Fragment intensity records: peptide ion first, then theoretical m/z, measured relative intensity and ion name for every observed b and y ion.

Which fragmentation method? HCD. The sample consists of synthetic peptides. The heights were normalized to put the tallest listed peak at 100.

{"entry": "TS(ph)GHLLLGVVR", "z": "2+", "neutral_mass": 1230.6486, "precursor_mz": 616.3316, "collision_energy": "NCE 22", "ms2": [[1057.544, 10, "b10"], [958.476, 6, "b9"], [802.386, 20, "b7"], [769.529, 69, "y7"], [689.302, 25, "b6"], [656.445, 100, "y6"], [576.218, 26, "b5"], [565.808, 15, "y10^2"], [543.361, 85, "y5"], [482.309, 62, "y9^2"], [463.134, 13, "b4"], [453.798, 30, "y8^2"], [430.277, 74, "y4"], [373.256, 4, "y3"], [274.187, 18, "y2"], [175.119, 21, "y1"]]}

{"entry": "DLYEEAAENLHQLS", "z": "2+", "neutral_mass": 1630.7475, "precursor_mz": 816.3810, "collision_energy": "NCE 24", "ms2": [[1413.628, 9, "b12"], [1403.644, 6, "y12"], [1285.570, 6, "b11"], [1240.580, 39, "y11"], [1148.511, 13, "b10"], [1111.538, 54, "y10"], [1035.427, 6, "b9"], [982.495, 80, "y9"], [921.384, 24, "b8"], [911.458, 100, "y8"], [840.421, 70, "y7"], [792.341, 45, "b7"], [763.860, 47, "b13^2"], [758.868, 3, "y13^2"], [721.304, 59, "b6"], [711.378, 62, "y6"], [707.318, 49, "b12^2"], [702.326, 54, "y12^2"], [650.267, 53, "b5"], [620.794, 6, "y11^2"], [597.336, 21, "y5"], [556.273, 3, "y10^2"], [521.224, 51, "b4"], [484.251, 57, "y4"], [392.182, 69, "b3"], [347.193, 5, "y3"], [229.118, 58, "b2"], [219.134, 10, "y2"], [106.050, 4, "y1"]]}

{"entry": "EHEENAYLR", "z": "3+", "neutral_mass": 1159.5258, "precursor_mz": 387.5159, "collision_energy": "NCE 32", "ms2": [[710.274, 4, "b6"], [639.237, 11, "b5"], [525.194, 9, "b4"], [522.303, 15, "y4"], [451.266, 56, "y3"], [396.151, 17, "b3"], [288.203, 100, "y2"], [267.109, 26, "b2"], [226.137, 2, "y3^2"], [175.119, 54, "y1"]]}